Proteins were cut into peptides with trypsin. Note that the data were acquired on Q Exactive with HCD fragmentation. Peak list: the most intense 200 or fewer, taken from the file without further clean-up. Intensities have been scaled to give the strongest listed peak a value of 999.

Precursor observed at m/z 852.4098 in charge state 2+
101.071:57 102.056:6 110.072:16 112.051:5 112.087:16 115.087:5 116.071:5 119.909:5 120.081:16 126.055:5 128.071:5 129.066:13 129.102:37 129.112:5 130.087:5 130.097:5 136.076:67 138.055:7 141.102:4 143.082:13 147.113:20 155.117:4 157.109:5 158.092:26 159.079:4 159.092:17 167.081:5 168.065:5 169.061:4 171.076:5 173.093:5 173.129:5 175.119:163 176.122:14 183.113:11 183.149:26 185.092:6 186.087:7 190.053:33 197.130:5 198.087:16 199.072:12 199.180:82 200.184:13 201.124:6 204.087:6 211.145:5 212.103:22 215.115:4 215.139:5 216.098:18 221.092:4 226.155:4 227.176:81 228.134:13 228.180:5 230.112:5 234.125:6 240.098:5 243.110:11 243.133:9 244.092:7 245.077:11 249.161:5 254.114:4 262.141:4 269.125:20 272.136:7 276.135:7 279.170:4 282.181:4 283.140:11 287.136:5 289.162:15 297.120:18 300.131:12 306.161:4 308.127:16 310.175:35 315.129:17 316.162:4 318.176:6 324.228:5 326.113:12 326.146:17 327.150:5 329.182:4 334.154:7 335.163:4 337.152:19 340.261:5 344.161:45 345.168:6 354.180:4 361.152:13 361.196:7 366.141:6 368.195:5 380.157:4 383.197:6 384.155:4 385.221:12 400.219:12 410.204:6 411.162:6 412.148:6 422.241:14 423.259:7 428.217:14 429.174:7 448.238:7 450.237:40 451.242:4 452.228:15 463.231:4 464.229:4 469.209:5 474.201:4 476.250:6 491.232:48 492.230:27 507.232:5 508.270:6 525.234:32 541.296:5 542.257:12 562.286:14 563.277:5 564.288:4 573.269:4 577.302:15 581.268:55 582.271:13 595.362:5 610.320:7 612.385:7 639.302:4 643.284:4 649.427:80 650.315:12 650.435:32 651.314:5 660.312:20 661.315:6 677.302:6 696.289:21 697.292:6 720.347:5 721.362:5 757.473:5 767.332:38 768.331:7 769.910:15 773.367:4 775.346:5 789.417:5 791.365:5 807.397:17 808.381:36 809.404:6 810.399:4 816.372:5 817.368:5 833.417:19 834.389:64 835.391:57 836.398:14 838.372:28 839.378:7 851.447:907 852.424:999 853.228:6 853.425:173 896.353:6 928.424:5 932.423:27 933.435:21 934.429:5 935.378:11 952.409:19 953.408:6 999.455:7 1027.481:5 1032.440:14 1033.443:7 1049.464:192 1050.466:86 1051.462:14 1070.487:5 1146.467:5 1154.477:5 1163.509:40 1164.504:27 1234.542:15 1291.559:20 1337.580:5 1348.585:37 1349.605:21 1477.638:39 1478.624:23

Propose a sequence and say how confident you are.
ILEGGANPNAADEYNR
Confidence in the match: probable

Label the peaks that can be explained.
101.071 is internal GA-CO | 102.056 is E immonium | 112.087 is R-NH3 immonium | 115.087 is internal AA-CO | 129.066 is internal GA | 129.112 is R immonium | 136.076 is Y immonium | 143.082 is internal AA | 157.109 is y1-H2O | 158.092 is y1-NH3 | 175.119 is y1 | 176.122 is y1 isotope | 186.087 is internal AN | 199.180 is a2 | 200.184 is a2 isotope | 212.103 is internal NP | 215.139 is internal LE-CO | 227.176 is b2 | 228.180 is b2 isotope | 243.110 is internal GAN | 243.133 is internal LE | 244.092 is internal EGG | 245.077 is internal DE | 272.136 is y2-NH3 | 283.140 is internal ANP | 289.162 is y2 | 300.131 is internal GGAN | 315.129 is internal EGGA | 326.146 is internal NPN | 327.150 is internal NPN isotope | 354.180 is internal PNAA | 452.228 is y3 | 525.234 is y9++ | 541.296 is b6 | 581.268 is y4 | 582.271 is y4 isotope | 696.289 is y5 | 697.292 is y5 isotope | 767.332 is y6 | 768.331 is y6 isotope | 838.372 is y7 | 839.378 is y7 isotope | 935.378 is y8-NH3 | 952.409 is y8 | 953.408 is y8 isotope | 1032.440 is y9-NH3 | 1033.443 is y9-NH3 isotope | 1049.464 is y9 | 1050.466 is y9 isotope | 1051.462 is y9 2nd isotope | 1146.467 is y10-NH3 | 1163.509 is y10 | 1164.504 is y10 isotope | 1234.542 is y11 | 1291.559 is y12 | 1348.585 is y13 | 1477.638 is y14

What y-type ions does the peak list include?
y1, y2, y3, y4, y5, y6, y7, y8, y9, y10, y11, y12, y13 and y14.

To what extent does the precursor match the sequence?
The calculated m/z comes out at 852.4028, for an error of +8.2 ppm.

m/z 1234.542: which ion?
The peak at m/z 1234.542 is assigned to y11, which represents the last 11 residues (ANPNAADEYNR), charge 1+.

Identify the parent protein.
Ankyrin repeat domain-containing protein 54 (Dmel\CG10809, Q9VT59), residues 182 to 197.